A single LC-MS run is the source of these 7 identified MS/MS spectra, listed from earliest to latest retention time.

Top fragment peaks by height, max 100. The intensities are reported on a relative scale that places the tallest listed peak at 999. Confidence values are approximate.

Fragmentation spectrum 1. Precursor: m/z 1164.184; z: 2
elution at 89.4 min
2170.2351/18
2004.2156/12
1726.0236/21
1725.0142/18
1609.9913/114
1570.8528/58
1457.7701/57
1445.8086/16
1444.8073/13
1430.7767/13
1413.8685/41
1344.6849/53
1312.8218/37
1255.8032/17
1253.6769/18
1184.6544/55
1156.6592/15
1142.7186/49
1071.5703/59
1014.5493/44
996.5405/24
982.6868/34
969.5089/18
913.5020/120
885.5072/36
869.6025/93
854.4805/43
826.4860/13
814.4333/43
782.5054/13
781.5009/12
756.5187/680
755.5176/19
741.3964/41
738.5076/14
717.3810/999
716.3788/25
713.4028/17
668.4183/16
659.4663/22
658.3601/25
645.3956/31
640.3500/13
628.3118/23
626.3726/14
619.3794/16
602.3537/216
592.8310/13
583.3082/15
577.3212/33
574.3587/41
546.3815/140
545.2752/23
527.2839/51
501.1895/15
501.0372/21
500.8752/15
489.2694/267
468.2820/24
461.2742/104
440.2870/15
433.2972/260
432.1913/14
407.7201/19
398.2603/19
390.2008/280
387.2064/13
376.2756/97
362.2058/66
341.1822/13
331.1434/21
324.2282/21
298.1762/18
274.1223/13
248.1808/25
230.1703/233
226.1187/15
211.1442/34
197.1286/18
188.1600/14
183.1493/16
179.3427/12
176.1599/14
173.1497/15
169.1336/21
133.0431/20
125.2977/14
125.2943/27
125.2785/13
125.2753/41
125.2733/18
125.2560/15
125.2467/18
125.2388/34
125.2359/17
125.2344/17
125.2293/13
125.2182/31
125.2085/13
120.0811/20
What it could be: {"[TMT6plex]-C[Carbamidomethyl]VIDPVTGLC[Carbamidomethyl]LLPLIGK[TMT6plex] selected as M+1": 0.99}
Backbone bonds with an ion: 16 of 16
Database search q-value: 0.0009
Measured neutral mass: 2326.353 Da (M+1 peak)
Order not fixed by the main ion series: none
What each peak is: 133.0431 -> immonium C(cam), 169.1336 -> internal-PV-CO, 183.1493 -> internal-LP-CO, 197.1286 -> internal-PV, 211.1442 -> internal-LP, 230.1703 -> tag ion, 274.1223 -> internal-LC[Carbamidomethyl], 298.1762 -> internal-PVT, 324.2282 -> internal-LLP, 331.1434 -> internal-GLC[Carbamidomethyl], 362.2058 -> a1, 376.2756 -> y1, 387.2064 -> internal-LC[Carbamidomethyl]L, 390.2008 -> b1, 432.1913 -> internal-TGLC[Carbamidomethyl], 433.2972 -> y2, 461.2742 -> a2, 468.2820 -> internal-PVTGL, 489.2694 -> b2, 546.3815 -> y3, 574.3587 -> a3, 602.3537 -> b3, 628.3118 -> internal-PVTGLC[Carbamidomethyl], 659.4663 -> y4, 717.3810 -> b4, 756.5187 -> y5, 814.4333 -> b5, 869.6025 -> y6, 885.5072 -> a6, 913.5020 -> b6, 982.6868 -> y7, 996.5405 -> b7-H2O, 1014.5493 -> b7, 1071.5703 -> b8, 1142.7186 -> y8, 1156.6592 -> a9, 1184.6544 -> b9, 1255.8032 -> y9, 1312.8218 -> y10, 1344.6849 -> b10, 1413.8685 -> y11, 1457.7701 -> b11, 1570.8528 -> b12, 1609.9913 -> y13, 1725.0142 -> y14, 1726.0236 -> y14 13C

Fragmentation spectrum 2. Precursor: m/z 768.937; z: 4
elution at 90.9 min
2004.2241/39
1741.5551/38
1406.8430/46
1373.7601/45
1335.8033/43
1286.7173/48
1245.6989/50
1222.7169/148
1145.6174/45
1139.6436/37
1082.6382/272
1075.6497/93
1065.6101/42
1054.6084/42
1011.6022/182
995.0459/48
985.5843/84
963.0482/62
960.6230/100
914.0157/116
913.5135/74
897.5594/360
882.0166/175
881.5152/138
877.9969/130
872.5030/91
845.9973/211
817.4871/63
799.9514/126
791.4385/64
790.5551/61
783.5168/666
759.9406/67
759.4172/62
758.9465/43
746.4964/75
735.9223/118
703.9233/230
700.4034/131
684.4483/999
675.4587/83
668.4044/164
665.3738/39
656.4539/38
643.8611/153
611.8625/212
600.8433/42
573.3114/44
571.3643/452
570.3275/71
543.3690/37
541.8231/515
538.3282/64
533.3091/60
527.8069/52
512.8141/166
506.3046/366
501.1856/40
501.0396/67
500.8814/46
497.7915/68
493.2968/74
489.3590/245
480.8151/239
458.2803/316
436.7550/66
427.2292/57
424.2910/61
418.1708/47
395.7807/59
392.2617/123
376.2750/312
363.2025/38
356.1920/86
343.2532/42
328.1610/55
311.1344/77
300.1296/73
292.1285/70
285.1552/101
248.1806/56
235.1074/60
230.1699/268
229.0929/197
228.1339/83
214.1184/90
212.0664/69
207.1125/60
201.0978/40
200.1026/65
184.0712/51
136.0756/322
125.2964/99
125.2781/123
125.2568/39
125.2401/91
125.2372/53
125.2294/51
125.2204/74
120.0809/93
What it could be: {"[TMT6plex]-LDILVNNAYAGVQAIFDSM[Oxidation]GK[TMT6plex]K[TMT6plex] selected as M+2": 0.99}
Backbone bonds with an ion: 19 of 21
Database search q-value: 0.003
Measured neutral mass: 3071.719 Da (M+2 peak)
Order not fixed by the main ion series: S18-M19, G20-K21
What each peak is: 120.0809 -> immonium F, 136.0756 -> immonium Y, 200.1026 -> internal-QA, 201.0978 -> internal-NN-CO, 207.1125 -> internal-AY-CO, 214.1184 -> internal-VN, 228.1339 -> internal-VQ, 229.0929 -> internal-NN, 230.1699 -> tag ion, 235.1074 -> internal-AY, 285.1552 -> internal-GVQ, 292.1285 -> internal-YAG, 300.1296 -> internal-NNA, 328.1610 -> internal-VNN, 343.2532 -> b1, 356.1920 -> internal-AGVQ, 376.2750 -> y1, 395.7807 -> y3^2, 458.2803 -> b2, 480.8151 -> y5-CH4SO^2, 512.8141 -> y5^2, 538.3282 -> y6-CH4SO^2, 543.3690 -> a3, 570.3275 -> y6^2, 571.3643 -> b3, 611.8625 -> y7-CH4SO^2, 643.8611 -> y7^2, 656.4539 -> a4, 668.4044 -> y8-CH4SO^2, 684.4483 -> b4, 700.4034 -> y8^2, 703.9233 -> y9-CH4SO^2, 735.9223 -> y9^2, 783.5168 -> b5, 790.5551 -> y3, 791.4385 -> y10-NH3^2, 799.9514 -> y10^2, 845.9973 -> y12-CH4SO^2, 877.9969 -> y12^2, 881.5152 -> y13-CH4SO^2, 882.0166 -> y13-CH4SO^2 13C, 897.5594 -> b6, 913.5135 -> y13^2, 914.0157 -> y13^2 13C, 960.6230 -> y5-CH4SO, 963.0482 -> y14-CH4SO^2, 995.0459 -> y14^2, 1011.6022 -> b7, 1065.6101 -> b8-NH3, 1075.6497 -> y6-CH4SO, 1082.6382 -> b8, 1139.6436 -> y6, 1222.7169 -> y7-CH4SO, 1245.6989 -> b9, 1286.7173 -> y7, 1335.8033 -> y8-CH4SO, 1373.7601 -> b11, 1406.8430 -> y9-CH4SO

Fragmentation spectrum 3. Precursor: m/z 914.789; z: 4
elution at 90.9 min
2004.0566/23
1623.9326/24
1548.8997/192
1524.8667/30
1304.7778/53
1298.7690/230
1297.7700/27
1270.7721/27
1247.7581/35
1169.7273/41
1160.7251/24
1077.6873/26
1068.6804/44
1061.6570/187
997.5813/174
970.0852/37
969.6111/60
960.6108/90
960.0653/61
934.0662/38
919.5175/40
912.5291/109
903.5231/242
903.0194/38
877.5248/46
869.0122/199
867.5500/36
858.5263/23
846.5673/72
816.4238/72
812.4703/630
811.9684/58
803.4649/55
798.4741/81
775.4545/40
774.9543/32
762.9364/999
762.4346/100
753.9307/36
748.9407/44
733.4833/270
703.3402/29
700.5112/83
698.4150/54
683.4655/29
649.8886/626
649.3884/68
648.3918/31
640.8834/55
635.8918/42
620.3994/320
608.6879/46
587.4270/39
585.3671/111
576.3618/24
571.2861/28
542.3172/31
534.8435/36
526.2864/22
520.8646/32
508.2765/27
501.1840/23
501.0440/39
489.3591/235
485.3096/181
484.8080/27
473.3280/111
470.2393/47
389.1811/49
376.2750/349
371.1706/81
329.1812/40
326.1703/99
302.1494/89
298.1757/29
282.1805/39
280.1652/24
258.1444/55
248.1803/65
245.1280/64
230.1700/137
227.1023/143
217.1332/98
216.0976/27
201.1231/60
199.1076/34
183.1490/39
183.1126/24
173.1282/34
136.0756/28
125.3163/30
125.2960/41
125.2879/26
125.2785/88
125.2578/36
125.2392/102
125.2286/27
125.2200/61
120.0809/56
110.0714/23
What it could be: {"[TMT6plex]-K[TMT6plex]LPGDVTEPEVISLGLPFGSVTNLLMLK[TMT6plex] selected as M+1": 0.99}
Backbone bonds with an ion: 23 of 27
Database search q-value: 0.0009
Measured neutral mass: 3655.127 Da (M+1 peak)
Order not fixed by the main ion series: P3-D5, L14-G15, P17-F18
What each peak is: 120.0809 -> immonium F, 173.1282 -> internal-VT-CO, 183.1126 -> internal-VT-H2O, 199.1076 -> internal-EP-CO, 201.1231 -> internal-VT, 216.0976 -> internal-TN, 217.1332 -> internal-PF-CO, 227.1023 -> internal-EP, 230.1700 -> tag ion, 245.1280 -> internal-PF, 258.1444 -> internal-SLG, 302.1494 -> internal-PFG, 326.1703 -> internal-PEV, 329.1812 -> internal-TNL, 376.2750 -> y1, 389.1811 -> internal-PFGS, 485.3096 -> b5^2, 489.3591 -> y2, 526.2864 -> internal-PEVIS, 534.8435 -> b6^2, 576.3618 -> b7-H2O^2, 585.3671 -> b7^2, 587.4270 -> b1, 620.3994 -> y3, 640.8834 -> b8-H2O^2, 649.8886 -> b8^2, 698.4150 -> b9^2, 700.5112 -> b2, 733.4833 -> y4, 753.9307 -> b10-H2O^2, 762.9364 -> b10^2, 774.9543 -> y12^2, 775.4545 -> y12^2 13C, 803.4649 -> b11-H2O^2, 812.4703 -> b11^2, 846.5673 -> y5, 869.0122 -> b12^2, 903.5231 -> b13-H2O^2, 912.5291 -> b13^2, 960.0653 -> y16^2, 960.6108 -> y6, 969.6111 -> b5, 997.5813 -> b15^2, 1061.6570 -> y7, 1068.6804 -> b6, 1160.7251 -> y8, 1169.7273 -> b7, 1247.7581 -> y9, 1270.7721 -> a8, 1298.7690 -> b8, 1304.7778 -> y10, 1524.8667 -> b10, 1548.8997 -> y12, 1623.9326 -> b11

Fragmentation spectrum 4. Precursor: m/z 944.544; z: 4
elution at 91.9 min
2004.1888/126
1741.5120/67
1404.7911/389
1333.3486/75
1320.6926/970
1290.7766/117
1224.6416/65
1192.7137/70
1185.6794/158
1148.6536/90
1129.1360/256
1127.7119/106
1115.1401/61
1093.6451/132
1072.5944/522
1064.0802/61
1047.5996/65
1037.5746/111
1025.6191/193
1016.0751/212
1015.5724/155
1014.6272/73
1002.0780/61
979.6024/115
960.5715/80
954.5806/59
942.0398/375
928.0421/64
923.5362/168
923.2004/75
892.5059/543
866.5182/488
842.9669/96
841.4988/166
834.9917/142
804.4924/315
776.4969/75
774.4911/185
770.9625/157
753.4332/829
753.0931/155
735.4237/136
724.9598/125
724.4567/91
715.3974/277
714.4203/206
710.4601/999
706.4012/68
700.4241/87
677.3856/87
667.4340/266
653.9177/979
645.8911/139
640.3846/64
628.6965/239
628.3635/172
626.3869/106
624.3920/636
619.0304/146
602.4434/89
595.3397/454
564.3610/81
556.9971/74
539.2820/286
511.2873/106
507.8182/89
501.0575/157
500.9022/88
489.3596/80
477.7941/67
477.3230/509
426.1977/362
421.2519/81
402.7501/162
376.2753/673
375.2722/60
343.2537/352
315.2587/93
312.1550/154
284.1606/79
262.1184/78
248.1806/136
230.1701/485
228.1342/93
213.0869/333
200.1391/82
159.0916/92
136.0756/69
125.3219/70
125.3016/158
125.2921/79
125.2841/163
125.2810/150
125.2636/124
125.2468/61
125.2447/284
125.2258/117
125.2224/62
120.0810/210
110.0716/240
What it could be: {"[TMT6plex]-LPINHPIIYHLQDVFNLLPDVNLLEFTK[TMT6plex] selected as M+1": 0.99}
Backbone bonds with an ion: 23 of 27
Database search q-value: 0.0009
Measured neutral mass: 3774.147 Da (M+1 peak)
Order not fixed by the main ion series: P2-N4, P6-I7, P19-D20
What each peak is: 110.0716 -> immonium H, 120.0810 -> immonium F, 136.0756 -> immonium Y, 200.1391 -> internal-IN-CO, 213.0869 -> internal-PD, 228.1342 -> internal-IN, 230.1701 -> tag ion, 262.1184 -> internal-FN, 312.1550 -> internal-PDV, 315.2587 -> a1, 343.2537 -> b1, 376.2753 -> y1, 402.7501 -> b5^2, 426.1977 -> internal-PDVN, 477.3230 -> y2, 507.8182 -> b7^2, 539.2820 -> internal-PDVNL, 556.9971 -> b12^3, 564.3610 -> b8^2, 595.3397 -> b13^3, 624.3920 -> y3, 628.3635 -> b14^3, 628.6965 -> b14^3 13C, 645.8911 -> b9^2, 667.4340 -> b4, 677.3856 -> b15^3, 714.4203 -> b10^2, 715.3974 -> b16^3, 735.4237 -> y4-H2O, 753.0931 -> b17^3, 753.4332 -> y4, 770.9625 -> b11^2, 776.4969 -> a5, 804.4924 -> b5, 834.9917 -> b12^2, 866.5182 -> y5, 892.5059 -> b13^2, 942.0398 -> b14^2, 979.6024 -> y6, 1014.6272 -> b7, 1015.5724 -> b15^2, 1016.0751 -> b15^2 13C, 1064.0802 -> b16-NH3^2, 1072.5944 -> b16^2, 1093.6451 -> y7, 1127.7119 -> b8, 1129.1360 -> b17^2, 1185.6794 -> b18^2, 1192.7137 -> y8, 1290.7766 -> b9, 1404.7911 -> y10

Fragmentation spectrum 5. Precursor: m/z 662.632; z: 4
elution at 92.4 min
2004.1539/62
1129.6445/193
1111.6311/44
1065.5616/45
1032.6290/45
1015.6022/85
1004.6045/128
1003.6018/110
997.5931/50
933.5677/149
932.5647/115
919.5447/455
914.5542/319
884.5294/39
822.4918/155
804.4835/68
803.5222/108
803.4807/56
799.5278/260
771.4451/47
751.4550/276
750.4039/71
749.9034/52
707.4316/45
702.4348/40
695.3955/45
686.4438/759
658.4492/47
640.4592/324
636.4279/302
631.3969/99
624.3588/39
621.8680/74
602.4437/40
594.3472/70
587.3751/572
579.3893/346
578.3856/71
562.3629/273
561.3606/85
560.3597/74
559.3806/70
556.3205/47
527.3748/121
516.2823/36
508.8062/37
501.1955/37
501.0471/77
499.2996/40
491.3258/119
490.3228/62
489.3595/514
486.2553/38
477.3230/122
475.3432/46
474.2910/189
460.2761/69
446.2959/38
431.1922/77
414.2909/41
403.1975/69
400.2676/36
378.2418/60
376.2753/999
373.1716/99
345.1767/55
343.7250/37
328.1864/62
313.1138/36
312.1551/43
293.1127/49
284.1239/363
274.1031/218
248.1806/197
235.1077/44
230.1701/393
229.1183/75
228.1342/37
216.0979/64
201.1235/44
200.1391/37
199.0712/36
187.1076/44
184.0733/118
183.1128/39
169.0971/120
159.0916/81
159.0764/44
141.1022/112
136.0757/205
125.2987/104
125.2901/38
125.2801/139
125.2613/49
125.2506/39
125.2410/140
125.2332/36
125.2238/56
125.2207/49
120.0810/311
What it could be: {"[TMT6plex]-PFIVLDTNISADVLPADFLK[TMT6plex] selected as M+1": 0.99}
Backbone bonds with an ion: 14 of 19
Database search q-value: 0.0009
Measured neutral mass: 2646.499 Da (M+1 peak)
Order not fixed by the main ion series: P1-F2, I9-V13
What each peak is: 120.0810 -> immonium F, 141.1022 -> internal-PA-CO, 159.0764 -> internal-SA, 169.0971 -> internal-PA, 183.1128 -> internal-IS-H2O, 200.1391 -> internal-NI-CO, 201.1235 -> internal-IS, 216.0979 -> internal-TN, 228.1342 -> internal-NI, 229.1183 -> internal-LD, 230.1701 -> tag ion, 274.1031 -> internal-SAD, 284.1239 -> internal-PAD, 328.1864 -> internal-VLD, 373.1716 -> internal-SADV, 376.2753 -> y1, 431.1922 -> internal-PADF, 446.2959 -> a2, 460.2761 -> y6^2, 474.2910 -> b2, 489.3595 -> y2, 559.3806 -> a3, 587.3751 -> b3, 636.4279 -> y3, 658.4492 -> a4, 686.4438 -> b4, 751.4550 -> y4, 799.5278 -> b5, 804.4835 -> y5-H2O, 822.4918 -> y5, 914.5542 -> b6, 919.5447 -> y6, 997.5931 -> b7-H2O, 1015.6022 -> b7, 1032.6290 -> y7, 1111.6311 -> b8-H2O, 1129.6445 -> b8

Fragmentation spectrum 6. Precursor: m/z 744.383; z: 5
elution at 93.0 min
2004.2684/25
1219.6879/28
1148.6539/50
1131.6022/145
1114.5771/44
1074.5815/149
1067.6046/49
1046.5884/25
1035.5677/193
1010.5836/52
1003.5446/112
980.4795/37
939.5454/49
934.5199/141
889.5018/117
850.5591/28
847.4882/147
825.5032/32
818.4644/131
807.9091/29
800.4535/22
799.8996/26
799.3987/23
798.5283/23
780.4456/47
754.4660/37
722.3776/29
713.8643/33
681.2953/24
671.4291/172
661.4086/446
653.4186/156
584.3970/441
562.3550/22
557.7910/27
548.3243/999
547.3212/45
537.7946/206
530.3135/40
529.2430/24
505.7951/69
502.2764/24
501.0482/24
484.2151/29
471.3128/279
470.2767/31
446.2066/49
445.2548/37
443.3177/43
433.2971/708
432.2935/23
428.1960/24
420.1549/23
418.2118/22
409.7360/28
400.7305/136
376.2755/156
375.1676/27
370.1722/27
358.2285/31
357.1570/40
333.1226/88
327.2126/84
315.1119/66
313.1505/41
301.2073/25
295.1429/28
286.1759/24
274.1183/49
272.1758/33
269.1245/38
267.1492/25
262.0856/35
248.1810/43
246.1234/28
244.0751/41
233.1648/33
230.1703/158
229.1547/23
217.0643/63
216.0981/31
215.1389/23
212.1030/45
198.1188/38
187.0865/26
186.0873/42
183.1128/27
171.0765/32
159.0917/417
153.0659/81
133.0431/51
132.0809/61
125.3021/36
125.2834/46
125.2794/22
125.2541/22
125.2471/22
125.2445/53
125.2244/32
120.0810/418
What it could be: {"[TMT6plex]-AGILSM[Oxidation]ANAGPNTNGSQFFIC[Carbamidomethyl]TAITSWLDGK[TMT6plex] selected as M+1": 0.95}
Backbone bonds with an ion: 19 of 30
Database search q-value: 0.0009
Measured neutral mass: 3716.879 Da (M+1 peak)
Order not fixed by the main ion series: P11-T22
What each peak is: 120.0810 -> immonium F, 133.0431 -> immonium C(cam), 159.0917 -> immonium W, 186.0873 -> internal-AN, 212.1030 -> internal-PN, 215.1389 -> internal-IT, 216.0981 -> internal-NT, 230.1703 -> tag ion, 244.0751 -> internal-C[Carbamidomethyl]T-H2O, 246.1234 -> internal-SW-CO, 262.0856 -> internal-C[Carbamidomethyl]T, 267.1492 -> internal-FF-CO, 269.1245 -> internal-GPN, 274.1183 -> internal-SW, 286.1759 -> internal-TAI, 295.1429 -> internal-FF, 301.2073 -> b1, 313.1505 -> internal-PNT, 333.1226 -> internal-M[Oxidation]AN, 357.1570 -> internal-IC[Carbamidomethyl]T-H2O, 358.2285 -> b2, 370.1722 -> internal-GPNT, 375.1676 -> internal-IC[Carbamidomethyl]T, 376.2755 -> y1, 420.1549 -> internal-SM[Oxidation]AN, 433.2971 -> y2, 443.3177 -> a3, 446.2066 -> internal-IC[Carbamidomethyl]TA, 471.3128 -> b3, 484.2151 -> internal-PNTNG, 530.3135 -> y3-H2O, 548.3243 -> y3, 584.3970 -> b4, 653.4186 -> b5-H2O, 661.4086 -> y4, 671.4291 -> b5, 754.4660 -> b6-CH4SO, 800.4535 -> b6-H2O, 818.4644 -> b6, 825.5032 -> b7-CH4SO, 847.4882 -> y5, 889.5018 -> b7, 934.5199 -> y6, 939.5454 -> b8-CH4SO, 1003.5446 -> b8, 1010.5836 -> b9-CH4SO, 1035.5677 -> y7, 1046.5884 -> a9, 1067.6046 -> b10-CH4SO, 1074.5815 -> b9, 1114.5771 -> b10-NH3, 1131.6022 -> b10, 1148.6539 -> y8, 1219.6879 -> y9

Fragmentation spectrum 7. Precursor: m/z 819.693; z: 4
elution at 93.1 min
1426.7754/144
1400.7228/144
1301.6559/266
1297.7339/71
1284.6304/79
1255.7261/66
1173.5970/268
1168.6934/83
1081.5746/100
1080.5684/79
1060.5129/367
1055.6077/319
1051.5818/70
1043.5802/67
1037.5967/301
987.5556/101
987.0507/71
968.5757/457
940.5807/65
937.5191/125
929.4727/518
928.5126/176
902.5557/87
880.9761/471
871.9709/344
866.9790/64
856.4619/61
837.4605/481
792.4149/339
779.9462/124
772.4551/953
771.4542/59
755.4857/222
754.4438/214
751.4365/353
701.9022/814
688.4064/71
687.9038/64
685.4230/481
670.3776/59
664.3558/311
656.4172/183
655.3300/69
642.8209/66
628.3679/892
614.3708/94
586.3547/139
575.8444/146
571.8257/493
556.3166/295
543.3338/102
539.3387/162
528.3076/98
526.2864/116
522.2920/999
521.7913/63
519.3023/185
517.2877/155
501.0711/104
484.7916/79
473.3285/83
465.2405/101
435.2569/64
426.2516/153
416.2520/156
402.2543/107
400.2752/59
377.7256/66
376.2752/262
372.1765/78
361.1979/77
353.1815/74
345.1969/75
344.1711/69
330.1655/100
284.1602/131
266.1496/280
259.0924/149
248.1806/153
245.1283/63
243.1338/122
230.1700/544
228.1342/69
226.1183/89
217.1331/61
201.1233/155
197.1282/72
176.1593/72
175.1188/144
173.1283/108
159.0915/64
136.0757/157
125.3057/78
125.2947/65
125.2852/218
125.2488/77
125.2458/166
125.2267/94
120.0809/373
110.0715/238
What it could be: {"[TMT6plex]-DK[TMT6plex]EPDVLFVGDSLVQLMHQFGVWR selected as M+2": 0.99}
Backbone bonds with an ion: 20 of 23
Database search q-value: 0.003
Measured neutral mass: 3274.743 Da (M+2 peak)
Order not fixed by the main ion series: K2-E3, P4-D5, G21-V22
What each peak is: 110.0715 -> immonium H, 120.0809 -> immonium F, 159.0915 -> immonium W, 173.1283 -> internal-SL-CO, 175.1188 -> y1, 201.1233 -> internal-SL, 228.1342 -> internal-VQ, 230.1700 -> tag ion, 344.1711 -> y2-NH3, 345.1969 -> b1, 361.1979 -> y2, 416.2520 -> b3^2, 465.2405 -> y7^2, 517.2877 -> y4, 522.2920 -> b5^2, 571.8257 -> b6^2, 628.3679 -> b7^2, 642.8209 -> y10-NH3^2, 664.3558 -> y5, 685.4230 -> b2-NH3, 701.9022 -> b8^2, 751.4365 -> b9^2, 779.9462 -> b10^2, 792.4149 -> y6, 837.4605 -> b11^2, 871.9709 -> b12-H2O^2, 880.9761 -> b12^2, 928.5126 -> b13-H2O^2, 929.4727 -> y7, 937.5191 -> b13^2, 987.0507 -> b14^2, 987.5556 -> b14^2 13C, 1043.5802 -> b5, 1060.5129 -> y8, 1173.5970 -> y9, 1255.7261 -> b7, 1284.6304 -> y10-NH3, 1301.6559 -> y10, 1400.7228 -> y11

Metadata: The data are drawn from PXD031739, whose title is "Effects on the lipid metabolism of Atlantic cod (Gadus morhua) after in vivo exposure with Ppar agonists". Organism: Gadus morhua. Juvenile male Atlantic cod were injected with the Ppar agonists WY-14,643 or GW501516 at low and high dose, or with solvent control. Liver proteomics with TMT 10-plex labelling was used to study effects on lipid metabolism. The sample: material: liver. Proteolysis: trypsin. Spectra from Q Exactive, fragmentation method HCD.